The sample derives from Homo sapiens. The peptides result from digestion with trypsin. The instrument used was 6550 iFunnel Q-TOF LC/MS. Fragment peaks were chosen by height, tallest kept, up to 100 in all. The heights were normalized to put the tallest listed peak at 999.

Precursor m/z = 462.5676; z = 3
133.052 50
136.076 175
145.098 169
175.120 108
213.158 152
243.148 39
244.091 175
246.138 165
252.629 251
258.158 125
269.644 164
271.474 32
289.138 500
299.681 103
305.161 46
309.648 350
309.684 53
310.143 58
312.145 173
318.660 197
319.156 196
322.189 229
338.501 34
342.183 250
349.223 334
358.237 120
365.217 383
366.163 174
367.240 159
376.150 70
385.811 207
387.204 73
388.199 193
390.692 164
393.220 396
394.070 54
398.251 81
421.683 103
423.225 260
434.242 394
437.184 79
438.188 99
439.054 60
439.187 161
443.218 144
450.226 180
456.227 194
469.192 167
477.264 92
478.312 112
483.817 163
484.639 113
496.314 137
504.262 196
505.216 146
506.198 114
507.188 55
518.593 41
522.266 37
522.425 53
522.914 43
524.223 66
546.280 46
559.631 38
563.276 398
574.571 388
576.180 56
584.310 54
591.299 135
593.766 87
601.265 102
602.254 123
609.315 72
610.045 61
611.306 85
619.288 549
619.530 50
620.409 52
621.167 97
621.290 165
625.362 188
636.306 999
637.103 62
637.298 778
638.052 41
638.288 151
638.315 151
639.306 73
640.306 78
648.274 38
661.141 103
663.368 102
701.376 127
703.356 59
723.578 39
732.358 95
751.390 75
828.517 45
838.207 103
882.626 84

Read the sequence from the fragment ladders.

Precursor record: m/z 462.5676 | charge 3+ | neutral mass 1384.681 Da.

y ladder as read from the C-terminus, with water plus a proton (19.018) as the base:
y1 175.120: +156.102 = R
y2 322.189: +147.069 = F
y3 393.220: +71.031 = A
y4 522.266: +129.046 = E
y5 636.306: +114.040 = N
Delta mass, final y ion to intact peptide (MH+): 749.38 = residues left unassigned

b series, read from the N-terminus, starting from a proton (1.007):
b? 437.184: +436.177 = residues left unassigned
b? 524.223: +87.039 = S
b? 637.298: +113.075 = L/I

Between the cleavages of b 637.298 and y 636.306, by the precursor mass: 113.09 = L/I

Partial sequence: [gap 436.177]SLLNEAFR. L = Leu or Ile.

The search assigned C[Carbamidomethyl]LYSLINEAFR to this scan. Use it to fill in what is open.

C[Carbamidomethyl]LY weighs 436.178, for the gap of 436.177.
The whole peptide comes to 1384.681 Da, against 1384.681 measured.

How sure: 99%
Annotation: {"136.076": "immonium Y", "175.120": "y1", "252.629": "y4-H2O²⁺", "305.161": "y2-NH3", "309.648": "y5-H2O²⁺", "310.143": "y5-NH3²⁺", "318.660": "y5²⁺", "322.189": "y2", "393.220": "y3", "423.225": "y7-NH3²⁺", "437.184": "b3", "504.262": "y4-H2O", "506.198": "b4-H2O", "522.266": "y4", "524.223": "b4", "619.288": "b5-H2O", "636.306": "y5", "637.298": "b5", "732.358": "y6-NH3"}